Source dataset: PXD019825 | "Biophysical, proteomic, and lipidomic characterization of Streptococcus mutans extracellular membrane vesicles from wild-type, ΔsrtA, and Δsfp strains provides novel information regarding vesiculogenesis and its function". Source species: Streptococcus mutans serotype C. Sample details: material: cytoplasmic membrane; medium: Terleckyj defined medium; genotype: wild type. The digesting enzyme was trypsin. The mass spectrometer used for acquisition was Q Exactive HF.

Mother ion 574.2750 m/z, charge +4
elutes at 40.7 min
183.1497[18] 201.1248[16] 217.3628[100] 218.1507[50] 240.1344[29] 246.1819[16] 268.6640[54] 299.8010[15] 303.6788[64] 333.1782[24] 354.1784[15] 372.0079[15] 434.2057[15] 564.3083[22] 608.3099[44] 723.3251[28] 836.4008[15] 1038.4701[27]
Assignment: EKNPIENSESKDSLDFQDAK
Certainty: probable
Modifications: none; Elemental formula: C96H152N26O39; Calculated monoisotopic mass: 2293.0710 Da; Mass error: -0.0 ppm; Share of listed intensity explained: 48%; Cleavages seen: 6 of 19; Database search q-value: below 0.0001; Taxon: Streptococcus mutans; Precursor neutral mass: 2293.071 Da; Stretches of unproven order: E1-K11, D12-S13, F16-Q17, A19-K20
Assigned peaks: 218.1507 y2; 333.1782 y3; 608.3099 y5; 723.3251 y6; 836.4008 y7; 1038.4701 y9; 201.1248 y2-NH3; 240.1344 b2-H2O; 354.1784 b3-H2O; 564.3083 b5-H2O